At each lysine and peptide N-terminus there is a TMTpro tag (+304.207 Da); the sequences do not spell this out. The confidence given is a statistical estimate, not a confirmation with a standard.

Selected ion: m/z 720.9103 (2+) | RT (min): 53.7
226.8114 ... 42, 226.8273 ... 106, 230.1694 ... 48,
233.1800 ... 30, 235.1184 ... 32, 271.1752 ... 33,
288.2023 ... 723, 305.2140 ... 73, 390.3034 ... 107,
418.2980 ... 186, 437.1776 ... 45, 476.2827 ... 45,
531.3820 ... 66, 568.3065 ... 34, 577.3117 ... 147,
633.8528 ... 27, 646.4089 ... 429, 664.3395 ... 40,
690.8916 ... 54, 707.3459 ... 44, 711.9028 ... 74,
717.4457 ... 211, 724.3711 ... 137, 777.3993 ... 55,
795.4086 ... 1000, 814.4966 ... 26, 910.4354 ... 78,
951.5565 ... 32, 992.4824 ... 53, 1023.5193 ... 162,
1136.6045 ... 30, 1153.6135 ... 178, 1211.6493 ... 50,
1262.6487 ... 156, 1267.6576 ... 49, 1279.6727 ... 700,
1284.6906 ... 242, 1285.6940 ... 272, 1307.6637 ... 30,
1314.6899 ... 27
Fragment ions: int(PH) 235.1184, y2-NH3+ 271.1752, y2+ 288.2023, intact tag 305.2140, a1+ 390.3034, b1+ 418.2980, int(PHSD) 437.1776, b6++ 476.2827, b2+ 531.3820, b8-H2O++ 568.3065, b8++ 577.3117, b9++ 633.8528, b3+ 646.4089, y6-NH3+ 707.3459, precursor-H2O++ 711.9028, b4+ 717.4457, y6+ 724.3711, y7-H2O+ 777.3993, y7+ 795.4086, b5+ 814.4966, y8+ 910.4354, b6+ 951.5565, y9+ 1023.5193, b8+ 1153.6135
Peptide: ILDAPHSDLR
Confidence in the match: confident, 99%
Mods: only the fixed ones | Theoretical neutral mass: 1439.8057 Da | Precursor error: +0.2 ppm | Intensity explained: 67% | Bonds covered: 8 of 9 | Species: Bdellovibrio bacteriovorus | Neutral mass: 1439.806 Da | Order taken from the database: S7-D8

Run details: Origin (species): Bdellovibrio bacteriovorus HD100. Sample conditions: strain: HD100 and K-12 MG1655; material: cell pellet; genotype: wild type; medium: Ca/HEPES buffer. Enzymatic digestion was performed using trypsin. Recorded on Orbitrap Fusion Lumos.